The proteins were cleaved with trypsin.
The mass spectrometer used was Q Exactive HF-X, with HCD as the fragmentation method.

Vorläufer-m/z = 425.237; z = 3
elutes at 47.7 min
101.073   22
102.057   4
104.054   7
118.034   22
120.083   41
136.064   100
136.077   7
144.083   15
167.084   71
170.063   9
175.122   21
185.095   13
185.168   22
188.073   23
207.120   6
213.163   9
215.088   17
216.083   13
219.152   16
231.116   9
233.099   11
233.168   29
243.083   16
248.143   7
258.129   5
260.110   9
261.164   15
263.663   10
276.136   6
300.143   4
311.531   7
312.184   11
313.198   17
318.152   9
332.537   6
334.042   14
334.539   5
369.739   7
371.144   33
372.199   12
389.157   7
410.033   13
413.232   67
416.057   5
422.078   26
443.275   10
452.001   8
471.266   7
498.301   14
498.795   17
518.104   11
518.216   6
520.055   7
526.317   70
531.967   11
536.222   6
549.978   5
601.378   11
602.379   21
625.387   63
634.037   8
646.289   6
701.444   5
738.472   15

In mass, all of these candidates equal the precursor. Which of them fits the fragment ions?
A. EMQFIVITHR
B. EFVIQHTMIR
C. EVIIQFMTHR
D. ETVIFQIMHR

A
Matched b and y ions by option: 13 for A, 1 for B, 4 for C and 2 for D.

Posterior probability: 99%
Fragment assignments: 101.07 [imm Q], 102.06 [a1], 104.05 [imm M], 120.08 [imm F], 175.12 [y1], 185.17 [internal-IV-CO], 207.12 [y3(2+)], 213.16 [internal-IV], 233.10 [a2], 233.17 [internal-FI-CO], 243.08 [b2-H2O], 248.14 [internal-QF-CO], 260.11 [internal-MQ], 261.16 [internal-FI], 263.66 [y4(2+)], 276.14 [internal-QF], 312.18 [y2], 313.20 [y5(2+)], 369.74 [y6(2+)], 371.14 [b3-H2O], 389.16 [b3], 413.23 [y3], 443.28 [y7(2+)], 498.30 [y8-H2O(2+)], 498.80 [y8-NH3(2+)], 518.22 [b4-H2O], 526.32 [y4], 536.22 [b4], 625.39 [y5], 738.47 [y6]